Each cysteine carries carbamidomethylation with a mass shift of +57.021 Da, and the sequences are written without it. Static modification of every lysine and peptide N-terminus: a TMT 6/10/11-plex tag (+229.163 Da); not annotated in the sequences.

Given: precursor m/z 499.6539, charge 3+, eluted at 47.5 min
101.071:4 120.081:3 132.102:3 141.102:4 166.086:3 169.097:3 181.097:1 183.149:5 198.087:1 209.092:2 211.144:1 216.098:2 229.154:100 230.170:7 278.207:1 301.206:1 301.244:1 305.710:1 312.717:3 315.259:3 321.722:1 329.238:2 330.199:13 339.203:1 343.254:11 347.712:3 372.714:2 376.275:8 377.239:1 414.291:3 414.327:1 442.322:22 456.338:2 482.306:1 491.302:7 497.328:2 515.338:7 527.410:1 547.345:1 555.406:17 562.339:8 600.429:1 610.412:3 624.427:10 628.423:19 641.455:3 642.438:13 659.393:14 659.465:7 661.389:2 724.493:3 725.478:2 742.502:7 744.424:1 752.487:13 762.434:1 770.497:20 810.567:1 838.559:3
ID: AITLPLPADK 99%
Chemical formula: C64[13C]8H123N13[15N]2O18 | Theoretical neutral mass: 1495.9380 Da | Cleavages seen: 9 of 9 | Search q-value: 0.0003 | Protein: Probable glycine dehydrogenase (decarboxylating) subunit 1 (gcvPA, A0A6P1ZF21) | Protein positions: 383-392 | Organism: Oceanidesulfovibrio marinus | Observed mass: 1495.940 Da | Order not fixed by the main ion series: none
Annotated peaks:
101.071 4 ?
120.081 3 ?
132.102 3 ?
141.102 4 ?
166.086 3 ?
169.097 3 ?
181.097 1 ?
183.149 5 ?
198.087 1 ?
209.092 2 ?
211.144 1 ?
216.098 2 ?
229.154 100 ?
230.170 7 intact tag
278.207 1 ?
301.206 1 b1
301.244 1 ?
305.710 1 ?
312.717 3 ?
315.259 3 ?
321.722 1 ?
329.238 2 ?
330.199 13 y4++
339.203 1 ?
343.254 11 ?
347.712 3 ?
372.714 2 ?
376.275 8 y1
377.239 1 ?
414.291 3 b2
414.327 1 ?
442.322 22 ?
456.338 2 ?
482.306 1 ?
491.302 7 y2
497.328 2 b3-H2O
515.338 7 b3
527.410 1 ?
547.345 1 ?
555.406 17 ?
562.339 8 y3
600.429 1 a4
610.412 3 b4-H2O
624.427 10 ?
628.423 19 b4
641.455 3 ?
642.438 13 ?
659.393 14 y4
659.465 7 ?
661.389 2 ?
724.493 3 ?
725.478 2 b5
742.502 7 ?
744.424 1 ?
752.487 13 ?
762.434 1 ?
770.497 20 ?
810.567 1 a6
838.559 3 b6

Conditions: The sample comes from Oceanidesulfovibrio marinus. Experimental condition: run type: fraction series; strain: CS1; material: cells. The digest was prepared with trypsin. Setup: Q Exactive Plus, HCD.